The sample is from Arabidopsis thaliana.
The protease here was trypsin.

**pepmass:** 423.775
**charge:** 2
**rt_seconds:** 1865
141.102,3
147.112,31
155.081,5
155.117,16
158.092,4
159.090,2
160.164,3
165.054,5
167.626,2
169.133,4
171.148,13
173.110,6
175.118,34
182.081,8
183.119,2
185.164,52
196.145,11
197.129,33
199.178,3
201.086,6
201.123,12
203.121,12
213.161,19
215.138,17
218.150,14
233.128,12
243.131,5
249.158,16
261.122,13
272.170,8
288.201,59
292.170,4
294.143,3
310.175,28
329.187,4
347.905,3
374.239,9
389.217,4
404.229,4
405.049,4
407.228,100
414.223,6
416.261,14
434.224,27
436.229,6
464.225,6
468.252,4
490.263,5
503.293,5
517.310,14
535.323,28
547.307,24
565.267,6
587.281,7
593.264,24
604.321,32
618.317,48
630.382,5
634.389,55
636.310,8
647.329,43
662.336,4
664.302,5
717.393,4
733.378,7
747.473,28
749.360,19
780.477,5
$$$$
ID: VLVKPYK - 0.99
PTMs: none
Elemental formula: C42H71N9O9
Calculated mass: 845.5375 Da
Bond coverage: 6 of 6
Neutral mass: 845.535 Da
Residues whose order the peaks leave open: none
Fragment assignments: 147.112 y1 +K, 310.175 y2 +Y, 407.228 y3 +P, 535.323 y4 +K, 634.389 y5 +V, 747.473 y6 +L, 374.239 y6++, 213.161 b2 +VL, 389.217 y3-H2O, 517.310 y4-H2O, 185.164 a2